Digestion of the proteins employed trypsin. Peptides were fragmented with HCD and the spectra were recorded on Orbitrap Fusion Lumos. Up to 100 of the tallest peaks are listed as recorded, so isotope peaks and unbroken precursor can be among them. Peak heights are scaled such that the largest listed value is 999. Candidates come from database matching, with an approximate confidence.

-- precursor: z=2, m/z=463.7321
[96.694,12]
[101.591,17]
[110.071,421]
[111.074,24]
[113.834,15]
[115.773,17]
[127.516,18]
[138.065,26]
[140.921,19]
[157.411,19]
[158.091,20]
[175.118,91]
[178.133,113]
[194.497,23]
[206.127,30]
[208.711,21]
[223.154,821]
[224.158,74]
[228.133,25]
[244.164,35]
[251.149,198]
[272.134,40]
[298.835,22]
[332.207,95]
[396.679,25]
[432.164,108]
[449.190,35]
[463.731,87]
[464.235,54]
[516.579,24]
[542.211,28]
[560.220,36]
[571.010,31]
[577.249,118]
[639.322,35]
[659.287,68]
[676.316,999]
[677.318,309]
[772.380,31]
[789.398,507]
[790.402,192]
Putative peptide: HIVQC[Carbamidomethyl]NR
How sure: 99%
Also possible: nothing close
Mods: carbamidomethylation on C5 | Precursor error: -6.0 ppm | Intensity explained: 89% | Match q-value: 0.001 | Residues whose order the peaks leave open: C5-N6
Matched peaks: y1 = 175.118, y3 = 449.190, y4 = 577.249, y5 = 676.316, y6 = 789.398, b2 = 251.149, y1-NH3 = 158.091, y2-NH3 = 272.134, y3-NH3 = 432.164, y4-NH3 = 560.220, y5-NH3 = 659.287, y6-NH3 = 772.380, b3-H2O = 332.207, a2 = 223.154, precursor^2 = 463.731, internal VQ = 228.133, H immonium = 110.071, H immonium M+1 = 111.074, a2 M+1 = 224.158, precursor^2 M+1 = 464.235, y5 M+1 = 677.318, y6 M+1 = 790.402